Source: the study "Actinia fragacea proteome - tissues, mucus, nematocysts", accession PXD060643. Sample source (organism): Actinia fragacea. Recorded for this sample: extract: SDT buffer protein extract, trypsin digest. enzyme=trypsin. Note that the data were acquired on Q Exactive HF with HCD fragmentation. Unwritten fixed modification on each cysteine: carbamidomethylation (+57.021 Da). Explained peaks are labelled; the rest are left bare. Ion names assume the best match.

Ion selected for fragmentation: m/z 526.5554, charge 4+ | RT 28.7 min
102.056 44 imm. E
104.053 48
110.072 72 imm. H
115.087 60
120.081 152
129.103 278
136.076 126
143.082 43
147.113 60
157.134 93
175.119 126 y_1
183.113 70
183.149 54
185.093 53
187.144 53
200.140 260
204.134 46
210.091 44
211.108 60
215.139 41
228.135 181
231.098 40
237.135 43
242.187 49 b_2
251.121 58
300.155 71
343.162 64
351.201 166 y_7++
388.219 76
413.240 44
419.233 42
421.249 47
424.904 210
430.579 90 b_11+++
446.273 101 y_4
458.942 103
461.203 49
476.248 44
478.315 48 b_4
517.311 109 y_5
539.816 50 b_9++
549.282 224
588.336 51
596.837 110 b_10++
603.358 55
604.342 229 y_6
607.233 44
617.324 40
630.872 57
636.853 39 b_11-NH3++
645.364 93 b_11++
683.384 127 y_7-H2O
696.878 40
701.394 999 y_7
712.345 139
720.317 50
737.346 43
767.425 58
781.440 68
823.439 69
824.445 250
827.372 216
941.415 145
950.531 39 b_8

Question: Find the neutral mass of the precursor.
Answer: 2102.192 Da, i.e. (m/z − 1.00728) × 4.

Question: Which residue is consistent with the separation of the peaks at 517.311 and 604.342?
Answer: Delta = 87.031; match: serine (S) (residue mass 87.032).

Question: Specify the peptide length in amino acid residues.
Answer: 19 amino acid residues.

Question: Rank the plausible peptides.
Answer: LKHVETLEKNPLPSAGTLR - 99%

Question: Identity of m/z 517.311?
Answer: m/z 517.311, ion y_5, the last 5 residues (AGTLR), charge 1+.